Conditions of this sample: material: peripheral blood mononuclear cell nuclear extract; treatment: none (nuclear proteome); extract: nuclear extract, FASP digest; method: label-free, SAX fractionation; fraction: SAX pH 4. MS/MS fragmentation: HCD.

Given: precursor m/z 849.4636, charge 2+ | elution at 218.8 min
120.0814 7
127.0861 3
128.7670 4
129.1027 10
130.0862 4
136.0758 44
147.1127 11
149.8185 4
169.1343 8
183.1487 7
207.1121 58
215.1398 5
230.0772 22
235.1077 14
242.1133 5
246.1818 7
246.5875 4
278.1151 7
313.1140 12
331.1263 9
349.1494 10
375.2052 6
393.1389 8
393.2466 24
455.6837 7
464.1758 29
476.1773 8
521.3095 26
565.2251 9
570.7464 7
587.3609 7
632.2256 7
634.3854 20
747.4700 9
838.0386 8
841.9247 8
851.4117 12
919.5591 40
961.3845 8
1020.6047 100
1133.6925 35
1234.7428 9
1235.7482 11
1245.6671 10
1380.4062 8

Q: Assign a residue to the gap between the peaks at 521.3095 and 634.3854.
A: That is a gap of 113.0759, so it matches leucine or isoleucine (L/I) (residue mass 113.0841).

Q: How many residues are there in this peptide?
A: A total of 15 residues.

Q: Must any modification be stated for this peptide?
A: No, none to report.

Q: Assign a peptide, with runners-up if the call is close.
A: AYNDTLTATLIQFVK
Confidence: secure
Alternative assignments: -

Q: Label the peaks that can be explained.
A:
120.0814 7 imm(F)
127.0861 3 ?
128.7670 4 ?
129.1027 10 y1-H2O
130.0862 4 y1-NH3
136.0758 44 imm(Y)
147.1127 11 y1
149.8185 4 ?
169.1343 8 ?
183.1487 7 ?
207.1121 58 a2
215.1398 5 int(TL)
230.0772 22 int(ND)
235.1077 14 b2
242.1133 5 ?
246.1818 7 y2
246.5875 4 ?
278.1151 7 int(YN)
313.1140 12 int(NDT-H2O)
331.1263 9 int(NDT)
349.1494 10 b3
375.2052 6 int(QFV)
393.1389 8 int(YND)
393.2466 24 y3
455.6837 7 ?
464.1758 29 b4
476.1773 8 ?
521.3095 26 y4
565.2251 9 b5
570.7464 7 ?
587.3609 7 ?
632.2256 7 ?
634.3854 20 y5
747.4700 9 y6
838.0386 8 ?
841.9247 8 ?
851.4117 12 ?
919.5591 40 y8
961.3845 8 ?
1020.6047 100 y9
1133.6925 35 y10
1234.7428 9 y11
1235.7482 11 y11 13C
1245.6671 10 ?
1380.4062 8 ?

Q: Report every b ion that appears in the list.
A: b2, b3, b4 and b5.

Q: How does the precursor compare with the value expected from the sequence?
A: Using the theoretical m/z of 849.4591, one obtains an error of +5.3 ppm.